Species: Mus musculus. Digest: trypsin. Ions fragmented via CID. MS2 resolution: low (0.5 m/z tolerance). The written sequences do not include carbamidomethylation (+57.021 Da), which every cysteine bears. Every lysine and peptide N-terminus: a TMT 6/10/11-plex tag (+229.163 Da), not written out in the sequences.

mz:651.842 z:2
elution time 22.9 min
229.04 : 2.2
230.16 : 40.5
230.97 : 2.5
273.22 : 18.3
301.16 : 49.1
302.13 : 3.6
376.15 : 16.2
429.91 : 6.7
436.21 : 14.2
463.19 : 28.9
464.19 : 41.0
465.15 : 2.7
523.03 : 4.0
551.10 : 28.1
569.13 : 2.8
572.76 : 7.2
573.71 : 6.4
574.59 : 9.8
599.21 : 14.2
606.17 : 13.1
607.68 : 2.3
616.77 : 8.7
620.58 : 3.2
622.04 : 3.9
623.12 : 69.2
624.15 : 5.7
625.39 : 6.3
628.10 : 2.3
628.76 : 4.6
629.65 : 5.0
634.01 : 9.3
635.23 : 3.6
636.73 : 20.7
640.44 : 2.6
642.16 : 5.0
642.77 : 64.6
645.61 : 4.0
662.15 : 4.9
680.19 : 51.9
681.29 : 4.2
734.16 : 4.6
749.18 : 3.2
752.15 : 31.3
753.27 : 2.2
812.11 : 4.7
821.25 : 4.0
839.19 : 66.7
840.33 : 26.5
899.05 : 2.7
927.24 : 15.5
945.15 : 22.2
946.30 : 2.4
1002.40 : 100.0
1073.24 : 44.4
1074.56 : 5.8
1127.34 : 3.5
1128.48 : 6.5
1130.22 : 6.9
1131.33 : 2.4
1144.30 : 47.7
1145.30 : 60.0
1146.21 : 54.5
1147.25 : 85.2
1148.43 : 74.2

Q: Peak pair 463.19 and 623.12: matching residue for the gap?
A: The spacing of 159.93 matches cysteine (C) with carbamidomethylation, whose residue mass is 160.03.

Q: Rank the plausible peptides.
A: AYSECSK
Posterior probability: 99%

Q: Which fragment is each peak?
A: {"a1": 273.22, "b1": 301.16, "y1": 376.15, "a2": 436.21, "y2": 463.19, "b2": 464.19, "b2 isotope": 465.15, "a3": 523.03, "b3": 551.10, "y3-NH3": 606.17, "y3": 623.12, "y3 isotope": 624.15, "precursor-H2O++": 642.77, "b4-H2O": 662.15, "b4": 680.19, "b4 isotope": 681.29, "y4-H2O": 734.16, "y4": 752.15, "y4 isotope": 753.27, "y5-H2O": 821.25, "y5": 839.19, "b6": 927.24, "y6": 1002.40}

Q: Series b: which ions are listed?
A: b1, b2, b3, b4 and b6.

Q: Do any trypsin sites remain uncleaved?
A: None were missed.